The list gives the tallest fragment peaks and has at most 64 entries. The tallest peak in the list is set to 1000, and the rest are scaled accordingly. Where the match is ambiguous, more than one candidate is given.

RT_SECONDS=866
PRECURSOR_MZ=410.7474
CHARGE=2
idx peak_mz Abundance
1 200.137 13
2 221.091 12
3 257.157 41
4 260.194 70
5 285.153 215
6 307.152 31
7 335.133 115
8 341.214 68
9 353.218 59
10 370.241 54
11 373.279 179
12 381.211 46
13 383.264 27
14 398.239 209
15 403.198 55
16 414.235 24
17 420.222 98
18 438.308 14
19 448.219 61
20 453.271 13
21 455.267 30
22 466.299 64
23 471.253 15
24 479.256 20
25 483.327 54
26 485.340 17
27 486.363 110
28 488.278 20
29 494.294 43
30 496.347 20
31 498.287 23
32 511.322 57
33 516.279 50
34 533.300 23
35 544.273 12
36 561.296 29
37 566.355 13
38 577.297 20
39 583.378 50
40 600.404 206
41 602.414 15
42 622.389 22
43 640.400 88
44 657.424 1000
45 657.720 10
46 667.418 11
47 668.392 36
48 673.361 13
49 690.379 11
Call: YGNILLK
Estimated confidence: 0.99
Elemental formula: C39H65N9O10; Calculated mass: 819.4854 Da; Mass error: -6.3 ppm; Explained intensity: 72%; Backbone bonds with an ion: 5 of 6; Stretches of unproven order: L6-K7
Explained peaks:
- 221.09: b2
- 260.19: y2
- 285.15: int GNI
- 335.13: b3
- 341.21: int NIL
- 373.28: y3
- 398.24: int GNIL
- 420.22: a4
- 448.22: b4
- 486.36: y4
- 544.27: b5-17
- 561.30: b5
- 583.38: y5-17
- 600.40: y5
- 640.40: y6-17
- 657.42: y6

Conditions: The peptides result from digestion with trypsin. Recorded on timsTOF Pro.